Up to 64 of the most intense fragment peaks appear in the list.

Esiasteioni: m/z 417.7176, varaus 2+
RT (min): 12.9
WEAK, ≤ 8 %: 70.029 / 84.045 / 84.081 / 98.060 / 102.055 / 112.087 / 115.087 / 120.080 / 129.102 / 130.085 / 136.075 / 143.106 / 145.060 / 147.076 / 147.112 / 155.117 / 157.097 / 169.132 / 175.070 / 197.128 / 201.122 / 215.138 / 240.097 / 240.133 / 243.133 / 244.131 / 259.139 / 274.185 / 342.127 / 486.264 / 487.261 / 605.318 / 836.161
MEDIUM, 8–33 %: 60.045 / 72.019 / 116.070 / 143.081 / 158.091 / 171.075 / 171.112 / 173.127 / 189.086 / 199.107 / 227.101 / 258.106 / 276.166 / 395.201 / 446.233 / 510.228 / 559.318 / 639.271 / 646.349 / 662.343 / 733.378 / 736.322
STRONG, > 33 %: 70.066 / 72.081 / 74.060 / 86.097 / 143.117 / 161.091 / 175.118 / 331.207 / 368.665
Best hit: TSSLDGVR - very strong, 99%
Elemental formula: C33H59N11O14 | Calculated monoisotopic mass: 833.4243 Da | Mass error: -4.4 ppm | Bond coverage: 7 of 7 | Source protein: 3-hydroxyacid dehydrogenase (NITMOv2_4821, A0A0K2GK06) | Neutral mass: 833.421 Da
What each peak is:
* 175.118 = y1
* 274.185 = y2
* 331.207 = y3
* 446.233 = y4
* 559.318 = y5
* 646.349 = y6
* 733.378 = y7
* 189.086 = b2
* 158.091 = y1-NH3
* 171.075 = b2-H2O
* 258.106 = b3-H2O
* 74.060 = a1
* 161.091 = a2
* 129.102 = int. GV-CO
* 147.076 = int. SS-CO
* 157.097 = int. GV
* 173.127 = int. SL-CO
* 175.070 = int. SS
* 201.122 = int. SL
* 60.045 = Imm-S
* 72.081 = Imm-V
* 86.097 = Imm-L/I
* 112.087 = Imm-R-NH3

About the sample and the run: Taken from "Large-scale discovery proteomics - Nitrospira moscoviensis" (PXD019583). The analysed material came from Nitrospira moscoviensis. The digestion used trypsin. The mass spectrometer was Q Exactive.